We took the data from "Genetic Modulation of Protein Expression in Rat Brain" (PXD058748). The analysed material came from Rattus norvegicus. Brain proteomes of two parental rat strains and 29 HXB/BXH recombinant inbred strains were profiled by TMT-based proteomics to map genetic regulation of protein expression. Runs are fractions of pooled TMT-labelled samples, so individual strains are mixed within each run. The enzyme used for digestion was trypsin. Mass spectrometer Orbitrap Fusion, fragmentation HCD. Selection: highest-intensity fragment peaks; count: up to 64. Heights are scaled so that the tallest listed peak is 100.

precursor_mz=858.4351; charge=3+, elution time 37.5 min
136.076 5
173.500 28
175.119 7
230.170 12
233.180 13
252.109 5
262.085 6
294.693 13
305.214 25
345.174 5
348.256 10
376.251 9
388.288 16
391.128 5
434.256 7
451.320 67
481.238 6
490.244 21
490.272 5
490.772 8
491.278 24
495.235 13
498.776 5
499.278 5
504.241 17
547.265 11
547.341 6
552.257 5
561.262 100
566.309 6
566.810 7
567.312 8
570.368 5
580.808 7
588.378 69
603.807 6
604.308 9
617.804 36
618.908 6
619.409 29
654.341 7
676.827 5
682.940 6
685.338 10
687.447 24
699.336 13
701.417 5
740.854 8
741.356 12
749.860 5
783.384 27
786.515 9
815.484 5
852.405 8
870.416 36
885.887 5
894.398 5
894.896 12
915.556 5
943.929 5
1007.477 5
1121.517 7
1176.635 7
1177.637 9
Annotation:
m/z 136.076: imm. Y
m/z 252.109: internal-HN
m/z 262.085: internal-TC(+57.02)
m/z 294.693: y2^2+
m/z 305.214: tag ion
m/z 348.256: a1
m/z 376.251: b1
m/z 391.128: internal-TC(+57.02)E
m/z 451.320: y1
m/z 491.278: b2
m/z 495.235: b6-18^2+
m/z 504.241: b6^2+
m/z 552.257: b7-18^2+
m/z 561.262: b7^2+
m/z 570.368: y2-18
m/z 588.378: y2
m/z 617.804: b8^2+
m/z 654.341: b3
m/z 687.447: y3
m/z 699.336: b9^2+
m/z 740.854: b10-18^2+
m/z 741.356: b10-18^2+ isotope
m/z 749.860: b10^2+
m/z 783.384: b4
m/z 786.515: y4
m/z 852.405: b5-18
m/z 870.416: b5
m/z 885.887: b12-17^2+
m/z 894.398: b12^2+
m/z 915.556: y5
m/z 943.929: b13^2+
m/z 1007.477: b6
m/z 1121.517: b7
m/z 1176.635: y7
m/z 1177.637: y7 isotope
ID: (+304.21)-ADYESHNLYTC(+57.02)EVVHK(+304.21) 99%
Molecular formula: C101[13C]14H175N25[15N]4O35S
Calculated mass: 2572.2877 Da
Error: -1.6 ppm
Bonds covered: 15 of 15
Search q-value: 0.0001
Neutral mass: 2572.283 Da